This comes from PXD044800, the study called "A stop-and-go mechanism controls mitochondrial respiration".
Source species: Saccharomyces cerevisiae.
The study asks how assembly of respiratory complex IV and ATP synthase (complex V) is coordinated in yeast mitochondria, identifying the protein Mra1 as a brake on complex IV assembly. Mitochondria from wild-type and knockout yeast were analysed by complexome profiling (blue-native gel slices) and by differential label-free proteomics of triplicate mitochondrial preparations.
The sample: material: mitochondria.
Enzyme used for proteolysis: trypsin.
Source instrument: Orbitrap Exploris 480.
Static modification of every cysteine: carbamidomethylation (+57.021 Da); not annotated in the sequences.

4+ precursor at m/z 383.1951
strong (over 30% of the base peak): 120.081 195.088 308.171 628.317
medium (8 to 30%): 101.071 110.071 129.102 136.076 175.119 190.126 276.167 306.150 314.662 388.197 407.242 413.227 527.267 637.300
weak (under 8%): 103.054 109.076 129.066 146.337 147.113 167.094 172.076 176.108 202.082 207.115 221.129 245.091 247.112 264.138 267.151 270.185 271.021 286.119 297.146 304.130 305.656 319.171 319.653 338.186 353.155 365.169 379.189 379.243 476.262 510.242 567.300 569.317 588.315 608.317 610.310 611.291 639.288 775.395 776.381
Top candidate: GHLVSNFFTNHTR
Conf.: 0.99
Elemental formula: C68H100N22O19 | Intensity explained: 69% | Cleavages seen: 10 of 12 | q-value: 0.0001 | Protein: Mitochondrial escape protein 2 (YME2, P32843) | Observed mass: 1528.751 Da
Matched peaks:
m/z 110.071: H immonium
m/z 120.081: F immonium
m/z 167.094: a2
m/z 175.119: y1
m/z 195.088: b2
m/z 202.082: int(SN)
m/z 207.115: y3^2+
m/z 264.138: y4^2+
m/z 276.167: y2
m/z 305.656: y5-18^2+
m/z 306.150: y5-17^2+
m/z 308.171: b3
m/z 314.662: y5^2+
m/z 353.155: int(TNH)
m/z 379.189: y6-18^2+
m/z 379.243: a4
m/z 388.197: y6^2+
m/z 407.242: b4
m/z 413.227: y3
m/z 476.262: b5-18
m/z 510.242: y4-17
m/z 527.267: y4
m/z 608.317: b6
m/z 610.310: y5-18
m/z 611.291: y5-17
m/z 628.317: y5